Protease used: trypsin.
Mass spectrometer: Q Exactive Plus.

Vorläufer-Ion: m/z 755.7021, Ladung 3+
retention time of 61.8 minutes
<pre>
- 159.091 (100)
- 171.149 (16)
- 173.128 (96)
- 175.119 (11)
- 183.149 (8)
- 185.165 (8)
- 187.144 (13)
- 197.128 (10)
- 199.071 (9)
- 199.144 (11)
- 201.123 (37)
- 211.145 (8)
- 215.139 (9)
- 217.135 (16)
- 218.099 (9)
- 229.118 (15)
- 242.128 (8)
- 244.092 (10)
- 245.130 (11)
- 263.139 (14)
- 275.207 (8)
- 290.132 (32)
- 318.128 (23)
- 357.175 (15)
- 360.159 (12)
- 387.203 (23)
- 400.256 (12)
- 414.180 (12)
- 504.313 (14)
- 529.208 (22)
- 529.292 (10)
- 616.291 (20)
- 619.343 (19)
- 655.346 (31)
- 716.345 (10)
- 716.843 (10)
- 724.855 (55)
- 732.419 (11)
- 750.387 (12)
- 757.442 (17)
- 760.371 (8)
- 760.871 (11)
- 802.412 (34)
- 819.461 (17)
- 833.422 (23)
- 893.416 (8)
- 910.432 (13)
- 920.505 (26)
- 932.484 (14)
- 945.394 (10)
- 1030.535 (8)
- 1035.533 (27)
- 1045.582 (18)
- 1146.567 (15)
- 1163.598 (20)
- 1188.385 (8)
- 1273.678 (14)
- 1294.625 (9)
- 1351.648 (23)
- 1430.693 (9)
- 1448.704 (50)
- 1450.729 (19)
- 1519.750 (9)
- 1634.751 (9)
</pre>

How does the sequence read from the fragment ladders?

The precursor ion at m/z 755.7021 carries charge 3+, so its neutral mass is 2264.084 Da.

y-ion series, C-terminus onward, starting at 19.018 (water plus a proton):
y2 275.207: +256.189 = a mass that would fit K + K
y4 504.313: +229.106 = maybe Q + T; order not shown
y5 619.343: +115.030 = D
y6 732.419: +113.076 = L/I
y7 819.461: +87.042 = S
y8 920.505: +101.044 = T
y9 1035.533: +115.028 = D
y10 1163.598: +128.065 = Q
y11 1294.625: +131.027 = M
y12 1351.648: +57.023 = G
y13 1448.704: +97.056 = P
y14 1519.750: +71.046 = A
Interval from the last y ion to the full peptide (MH+): 745.34 = an open gap

For the b series, read from the N-terminus and start from a proton (1.007):
b2 201.123: +200.116 = maybe L/I + S, or T + V; order not shown
b3 387.203: +186.080 = W

Between the cleavages of b 387.203 and y 1519.750, by the precursor mass: 359.15 = an open gap

Sequence with mass gaps: (200.116 Da)W(359.15 Da)APGMQDTSLD(229.106 Da)(256.189 Da). Each L may be isoleucine.

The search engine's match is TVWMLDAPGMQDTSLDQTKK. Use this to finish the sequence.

TV accounts for the 200.116 gap (calc. 200.116).
MLD accounts for the 359.15 gap (calc. 359.151).
QT accounts for the 229.106 gap (calc. 229.106).
KK accounts for the 256.189 gap (calc. 256.190).
Whole peptide: calculated 2264.082 Da, measured 2264.084.

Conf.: 0.99
Fragment annotation: 275.21 is y2 | 504.31 is y4 | 619.34 is y5 | 732.42 is y6 | 819.46 is y7 | 920.51 is y8 | 1035.53 is y9 | 1163.60 is y10 | 1294.63 is y11 | 1351.65 is y12 | 1448.70 is y13 | 724.86 is y13 2+ | 1519.75 is y14 | 760.37 is y14 2+ | 1634.75 is y15 | 201.12 is b2 | 387.20 is b3 | 1146.57 is y10-NH3 | 1430.69 is y13-H2O | 716.35 is y13-NH3 2+ | 173.13 is a2 | 217.14 is int(ML-CO) | 229.12 is int(LD) | 244.09 is int(QD) | 245.13 is int(ML) | 290.13 is int(WM-CO) | 318.13 is int(WM) | 357.18 is int(LDQ) | 360.16 is int(MLD) | 414.18 is int(PGMQ) | 529.21 is int(PGMQD) | 159.09 is immonium W | 716.84 is y13-NH3 2+ isotope | 760.87 is y14 2+ isotope